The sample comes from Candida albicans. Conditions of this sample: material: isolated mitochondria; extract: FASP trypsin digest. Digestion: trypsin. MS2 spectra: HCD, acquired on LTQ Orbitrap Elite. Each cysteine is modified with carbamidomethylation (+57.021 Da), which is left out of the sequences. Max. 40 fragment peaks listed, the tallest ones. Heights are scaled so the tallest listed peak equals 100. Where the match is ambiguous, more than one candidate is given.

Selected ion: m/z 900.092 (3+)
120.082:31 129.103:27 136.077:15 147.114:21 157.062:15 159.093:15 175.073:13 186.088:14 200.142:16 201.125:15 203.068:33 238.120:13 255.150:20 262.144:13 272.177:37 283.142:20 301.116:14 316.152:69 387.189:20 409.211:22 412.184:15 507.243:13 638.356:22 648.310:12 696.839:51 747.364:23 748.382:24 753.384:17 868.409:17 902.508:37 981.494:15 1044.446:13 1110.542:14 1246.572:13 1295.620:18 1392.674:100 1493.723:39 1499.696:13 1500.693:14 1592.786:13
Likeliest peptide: SDIANSAGENFVTPGQELDDTKFDK 99%
Formula: C115H176N30O45 | Calculated monoisotopic mass: 2697.2406 Da | Intensity explained: 72% | Cleavages seen: 15 of 24 | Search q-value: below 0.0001 | From protein: Mitochondrial 54S ribosomal protein MRPL50 (CAALFM_C207030CA, A0A1D8PHU0) | Protein's organism: Candida albicans | Measured neutral mass: 2697.254 Da | Residues the ladder does not order: S1-D2, N5-F11, G15-Q16, T21-K22
Fragment matches: 120.082 Imm-F, 129.103 y(1)-H2O, 147.114 y(1), 175.073 a(2), 186.088 int AN, 201.125 int VT, 203.068 b(2), 262.144 y(2), 283.142 int PGQ, 301.116 int GEN, 316.152 b(3), 387.189 b(4), 409.211 y(3), 412.184 int PGQE, 638.356 y(5), 648.310 y(11)^2, 696.839 y(12)^2, 747.364 y(13)^2, 753.384 y(6), 868.409 y(7), 981.494 y(8), 1110.542 y(9), 1295.620 y(11), 1392.674 y(12), 1493.723 y(13), 1592.786 y(14)